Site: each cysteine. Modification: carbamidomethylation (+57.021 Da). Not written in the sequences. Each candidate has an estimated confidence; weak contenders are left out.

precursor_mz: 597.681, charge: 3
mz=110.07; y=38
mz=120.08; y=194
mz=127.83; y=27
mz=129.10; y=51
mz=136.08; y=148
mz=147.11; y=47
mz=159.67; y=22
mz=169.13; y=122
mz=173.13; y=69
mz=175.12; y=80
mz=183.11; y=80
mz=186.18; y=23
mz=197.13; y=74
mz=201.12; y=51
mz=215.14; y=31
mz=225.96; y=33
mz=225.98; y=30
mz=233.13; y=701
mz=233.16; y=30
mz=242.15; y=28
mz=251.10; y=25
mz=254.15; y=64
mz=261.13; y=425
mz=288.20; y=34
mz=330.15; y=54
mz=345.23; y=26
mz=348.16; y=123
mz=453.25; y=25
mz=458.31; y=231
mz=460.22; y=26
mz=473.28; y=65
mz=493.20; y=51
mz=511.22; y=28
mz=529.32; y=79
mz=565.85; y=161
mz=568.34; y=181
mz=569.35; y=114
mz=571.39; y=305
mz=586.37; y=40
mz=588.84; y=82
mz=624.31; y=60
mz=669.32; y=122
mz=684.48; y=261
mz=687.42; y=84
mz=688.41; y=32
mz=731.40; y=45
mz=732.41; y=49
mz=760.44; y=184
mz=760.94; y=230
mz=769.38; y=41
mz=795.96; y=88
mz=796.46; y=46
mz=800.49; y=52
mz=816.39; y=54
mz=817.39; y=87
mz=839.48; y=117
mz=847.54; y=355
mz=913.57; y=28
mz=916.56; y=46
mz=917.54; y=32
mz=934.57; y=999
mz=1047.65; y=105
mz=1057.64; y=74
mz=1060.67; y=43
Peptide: LSAPGPHAFLLTLQLGR - very high
Elemental formula: C83H135N23O21
Calculated monoisotopic mass: 1790.0203 Da
Share of listed intensity explained: 21%
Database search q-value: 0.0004
Protein: GTPase IMAP family member 8 (A0A8D3CPW1)
Location: 84-100
Organism: Scophthalmus maximus
Order not shown by the fragments: P4-F9, L15-G16
Ions assigned: 110.07 imm. H, 120.08 imm. F, 173.13 a2, 175.12 y1, 183.11 b2-H2O, 201.12 b2, 254.15 b3-H2O, 345.23 y3, 473.28 y4, 586.37 y5, 687.42 y6, 760.44 y14++, 760.94 y14++ isotope, 795.96 y15++, 800.49 y7, 839.48 y16++, 913.57 y8
Another precursor seems to contribute: M[+15.9949]LSYIIGLIR (2+), giving 261.13 b2, 288.20 y2, 348.16 b3, 458.31 y4, 511.22 b4, 571.39 y5, 624.31 b5, 684.48 y6, 847.54 y7, 934.57 y8, 1047.65 y9

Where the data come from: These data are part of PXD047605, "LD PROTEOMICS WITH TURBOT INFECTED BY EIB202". Derived from Scophthalmus maximus. Recorded for this sample: material: liver lipid droplets; time: 48 hours post-injection; treatment: PBS injection (control). The protease here was trypsin. How were the spectra acquired? On Q Exactive HF, using HCD.